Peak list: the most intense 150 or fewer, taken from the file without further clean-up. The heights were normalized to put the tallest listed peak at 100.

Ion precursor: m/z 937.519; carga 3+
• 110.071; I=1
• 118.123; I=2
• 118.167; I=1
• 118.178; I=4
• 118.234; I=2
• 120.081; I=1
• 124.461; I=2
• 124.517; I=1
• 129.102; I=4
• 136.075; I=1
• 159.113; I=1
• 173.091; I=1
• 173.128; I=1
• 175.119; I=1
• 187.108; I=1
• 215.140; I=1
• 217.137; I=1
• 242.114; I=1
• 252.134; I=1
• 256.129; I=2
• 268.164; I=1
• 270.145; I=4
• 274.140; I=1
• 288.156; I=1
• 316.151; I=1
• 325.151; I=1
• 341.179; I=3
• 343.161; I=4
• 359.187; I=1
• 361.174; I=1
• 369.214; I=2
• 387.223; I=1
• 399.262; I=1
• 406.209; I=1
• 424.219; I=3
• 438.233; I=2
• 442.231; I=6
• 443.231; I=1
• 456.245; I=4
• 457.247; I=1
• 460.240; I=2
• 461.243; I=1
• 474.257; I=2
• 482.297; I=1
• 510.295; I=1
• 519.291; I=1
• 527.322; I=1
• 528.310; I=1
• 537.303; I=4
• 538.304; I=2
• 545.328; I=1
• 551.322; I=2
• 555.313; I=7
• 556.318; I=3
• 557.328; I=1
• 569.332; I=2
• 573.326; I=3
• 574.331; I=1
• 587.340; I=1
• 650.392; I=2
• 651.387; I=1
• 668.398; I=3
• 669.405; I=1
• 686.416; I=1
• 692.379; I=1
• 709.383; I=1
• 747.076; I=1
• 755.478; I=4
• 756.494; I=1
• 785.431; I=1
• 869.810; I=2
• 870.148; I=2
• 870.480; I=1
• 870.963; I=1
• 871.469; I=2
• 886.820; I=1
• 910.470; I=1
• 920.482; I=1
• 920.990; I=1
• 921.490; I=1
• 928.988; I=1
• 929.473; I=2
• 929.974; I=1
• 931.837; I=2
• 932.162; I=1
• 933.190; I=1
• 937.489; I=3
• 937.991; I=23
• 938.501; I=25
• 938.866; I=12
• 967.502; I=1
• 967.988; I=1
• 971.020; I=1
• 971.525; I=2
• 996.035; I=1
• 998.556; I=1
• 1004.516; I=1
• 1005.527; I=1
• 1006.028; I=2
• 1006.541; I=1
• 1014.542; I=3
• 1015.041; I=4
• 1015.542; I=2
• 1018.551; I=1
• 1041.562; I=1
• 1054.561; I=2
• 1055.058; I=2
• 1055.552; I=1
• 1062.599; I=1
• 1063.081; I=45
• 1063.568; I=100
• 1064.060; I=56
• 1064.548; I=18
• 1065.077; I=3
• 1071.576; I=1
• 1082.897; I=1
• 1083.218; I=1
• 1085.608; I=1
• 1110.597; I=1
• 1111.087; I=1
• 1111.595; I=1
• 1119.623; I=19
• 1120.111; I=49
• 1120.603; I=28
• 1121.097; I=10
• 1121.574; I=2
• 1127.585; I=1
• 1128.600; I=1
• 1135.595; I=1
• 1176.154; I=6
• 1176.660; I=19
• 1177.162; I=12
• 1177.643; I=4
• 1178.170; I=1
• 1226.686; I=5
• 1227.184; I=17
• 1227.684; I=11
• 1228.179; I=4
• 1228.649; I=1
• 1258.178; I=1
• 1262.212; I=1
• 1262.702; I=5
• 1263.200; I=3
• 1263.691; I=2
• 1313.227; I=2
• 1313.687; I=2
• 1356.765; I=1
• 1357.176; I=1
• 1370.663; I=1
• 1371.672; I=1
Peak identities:
y7	755.478
y10 +AGD	998.556
y11 +E	1127.585
y12 +V	1226.686
y17^2+	870.963
y18^2+ +V	920.482
y20^2+ +ST	1014.542
y21^2+ +P	1063.081
y22^2+ +L	1119.623
y23^2+ +I	1176.154
y25^2+ +AT	1262.212
b2 +VS	187.108
b3 +T	288.156
b4 +A	359.187
b5 +T	460.240
b6 +I	573.326
b7 +L	686.416
b10 +PST	971.525
b20^2+	971.020
y11-17	1110.597
y20-18^2+	1005.527
y20-17^2+	1006.028
y21-17^2+	1054.561
b3-18	270.145
b4-18	341.179
b5-18	442.231
b6-18	555.313
b7-18	668.398
a2	159.113
a6	545.328
precursor-17^3+	931.837
internal-TAT-18	256.129
internal-TAT	274.140
internal-AGDV	343.161
internal-STAT	361.174
internal-TATI	387.223
internal-ATIL	399.262
b5-18 13C	443.231
b5 13C	461.243
b6-18 13C	556.318
b6 13C	574.331
b7-18 13C	669.405
y17^2+ 13C	871.469
y18^2+ 13C	920.990
y18^2+ 13C2	921.490
y20^2+ 13C	1015.041
y20^2+ 13C2	1015.542
y21-17^2+ 13C	1055.058
y21-17^2+ 13C2	1055.552
y11-17 13C	1111.595
Leading candidate: VSTATILPSTVTAGERVEAGDVVVSVRP (prob. 90%)
Intensity explained: 24% | Cleavages seen: 14 of 27 | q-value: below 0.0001 | Source protein: Uncharacterized protein (Amuc_1229, B2URG9) | Location: 231-258 | Taxon: Akkermansia muciniphila | Measured neutral mass: 2809.535 Da

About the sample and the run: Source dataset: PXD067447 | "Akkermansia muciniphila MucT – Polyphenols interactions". Sample origin: Akkermansia muciniphila ATCC BAA-835. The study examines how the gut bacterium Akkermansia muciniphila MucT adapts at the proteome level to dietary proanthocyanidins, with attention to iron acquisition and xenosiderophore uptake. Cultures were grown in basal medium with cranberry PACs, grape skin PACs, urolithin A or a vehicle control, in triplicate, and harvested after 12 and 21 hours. Sample conditions: strain: MucT (ATCC BAA-835); material: cells; medium: basal medium; treatment: vehicle control; time: 12 h. The digest was prepared with trypsin. The mass spectrometer used was Orbitrap Exploris 480, with HCD as the fragmentation method.